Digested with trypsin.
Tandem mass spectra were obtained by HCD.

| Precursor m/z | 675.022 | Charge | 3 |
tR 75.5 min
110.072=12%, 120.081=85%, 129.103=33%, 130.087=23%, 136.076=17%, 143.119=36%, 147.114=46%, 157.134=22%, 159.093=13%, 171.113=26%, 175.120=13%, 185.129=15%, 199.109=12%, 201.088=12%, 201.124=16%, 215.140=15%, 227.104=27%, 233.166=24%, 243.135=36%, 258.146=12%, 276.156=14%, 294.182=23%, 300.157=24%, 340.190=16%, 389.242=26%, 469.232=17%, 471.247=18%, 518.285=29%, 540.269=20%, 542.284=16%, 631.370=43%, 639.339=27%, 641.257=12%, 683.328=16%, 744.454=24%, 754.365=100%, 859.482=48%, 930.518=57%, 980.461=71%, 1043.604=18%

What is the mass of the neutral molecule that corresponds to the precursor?
Evaluating 3 × (m/z − 1.00728) gives 2022.044 Da.

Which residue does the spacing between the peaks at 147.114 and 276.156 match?
gap=129.042; residue=glutamate (E); residue mass=129.043

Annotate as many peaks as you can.
y1 +K	147.114
y2 +E	276.156
y3 +L	389.242
y4 +E	518.285
y5 +I	631.370
y6 +I	744.454
y7 +D	859.482
y8 +A	930.518
y9 +I	1043.604
b5	540.269
b6 +V	639.339
b7 +D	754.365
b9 +PE	980.461
y1-H2O	129.103
y1-NH3	130.087
y2-H2O	258.146
int(IA-CO)	157.134
int(IA)	185.129
int(PE-CO)	199.109
int(LE-CO)	215.140
int(PE)	227.104
int(LE)	243.135
int(IAD)	300.157
int(PLE)	340.190
int(PLEE)	469.232
int(LEEV)	471.247
int(PLEEVD)	683.328

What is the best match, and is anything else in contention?
APLEEVDPEIADIIELEK
Probability: 0.98

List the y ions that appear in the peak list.
y1, y2, y3, y4, y5, y6, y7, y8 and y9.